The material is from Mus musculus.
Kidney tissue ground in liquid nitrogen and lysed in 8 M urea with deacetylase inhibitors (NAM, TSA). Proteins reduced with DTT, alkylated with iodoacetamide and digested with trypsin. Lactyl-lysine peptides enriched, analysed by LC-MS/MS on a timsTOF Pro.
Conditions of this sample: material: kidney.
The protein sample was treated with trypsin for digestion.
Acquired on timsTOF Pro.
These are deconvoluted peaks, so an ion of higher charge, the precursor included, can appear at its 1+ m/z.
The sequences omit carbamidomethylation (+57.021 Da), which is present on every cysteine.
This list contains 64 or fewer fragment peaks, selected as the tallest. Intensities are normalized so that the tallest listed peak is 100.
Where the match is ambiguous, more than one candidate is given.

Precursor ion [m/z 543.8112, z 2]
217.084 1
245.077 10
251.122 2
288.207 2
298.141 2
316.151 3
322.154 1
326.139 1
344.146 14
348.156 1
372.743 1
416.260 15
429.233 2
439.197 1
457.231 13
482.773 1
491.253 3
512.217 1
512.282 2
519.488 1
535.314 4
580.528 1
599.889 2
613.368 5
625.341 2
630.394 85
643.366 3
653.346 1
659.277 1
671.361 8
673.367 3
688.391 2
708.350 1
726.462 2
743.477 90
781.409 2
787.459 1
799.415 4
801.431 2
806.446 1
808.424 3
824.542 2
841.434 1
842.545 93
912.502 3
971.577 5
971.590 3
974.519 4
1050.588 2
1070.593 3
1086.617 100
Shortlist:
1) DEVIK[hydroxyisobutyryl]QLR (highly likely)
Elemental formula: C47H83N13O16
Error: -0.2 ppm
Share of listed intensity explained: 89%
Backbone bonds with an ion: 7 of 7
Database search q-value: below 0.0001
Protein match: Myosin-10 (Myh10, Q61879)
Position in protein: 1641-1648
Protein's organism: Mus musculus
Ion assignments:
a(2): 217.084
b(2): 245.077
y(2): 288.207
a(3): 316.151
b(3)-H2O: 326.139
b(3): 344.146
y(3): 416.260
a(4): 429.233
b(4): 457.231
y(4)-NH3: 613.368
y(4): 630.394
a(5): 643.366
b(5)-H2O: 653.346
b(5): 671.361
y(5): 743.477
b(6)-H2O: 781.409
b(6): 799.415
y(6): 842.545
b(7): 912.502
y(7): 971.590
precursor: 1086.617